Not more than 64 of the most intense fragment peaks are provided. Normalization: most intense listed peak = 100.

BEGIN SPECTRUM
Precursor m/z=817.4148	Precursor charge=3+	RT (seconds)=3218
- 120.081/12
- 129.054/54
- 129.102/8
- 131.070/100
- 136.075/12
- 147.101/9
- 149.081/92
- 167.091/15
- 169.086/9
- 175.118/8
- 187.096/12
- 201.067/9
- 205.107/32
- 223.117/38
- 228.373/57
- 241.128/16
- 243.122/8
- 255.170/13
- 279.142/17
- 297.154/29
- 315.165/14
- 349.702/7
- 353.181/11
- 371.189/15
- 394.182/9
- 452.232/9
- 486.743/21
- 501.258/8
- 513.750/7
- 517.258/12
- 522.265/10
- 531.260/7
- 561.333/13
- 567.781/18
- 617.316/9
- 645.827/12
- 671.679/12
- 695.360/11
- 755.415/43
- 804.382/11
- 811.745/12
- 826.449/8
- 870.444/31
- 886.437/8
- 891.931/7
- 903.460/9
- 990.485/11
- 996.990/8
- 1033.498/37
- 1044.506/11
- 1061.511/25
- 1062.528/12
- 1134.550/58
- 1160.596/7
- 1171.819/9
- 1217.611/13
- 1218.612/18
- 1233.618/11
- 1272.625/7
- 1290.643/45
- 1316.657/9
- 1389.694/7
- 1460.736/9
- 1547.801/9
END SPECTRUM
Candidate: INKM[+15.9949]EWWSRLVSSDPEINTK at M+1
Confidence: very low, 15%
Competing matches: VVQMFETM[+15.9949]LTRHTTMVVGPTR [very low, 10%]
More than one sequence is compatible with the scan.
Measured neutral mass: 2449.223 Da (M+1 peak)
What each peak is, assuming the first: y1-H2O = 129.102, y8++ = 452.232, y9-H2O++ = 486.743, y8 = 903.460, y9 = 990.485, b17++ = 1044.506

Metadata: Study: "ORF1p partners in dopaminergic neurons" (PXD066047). The sample: material: differentiated dopaminergic neurons. Proteins were subjected to digestion with trypsin. For these measurements the instrument was Orbitrap Exploris 480 and fragmentation was done by HCD.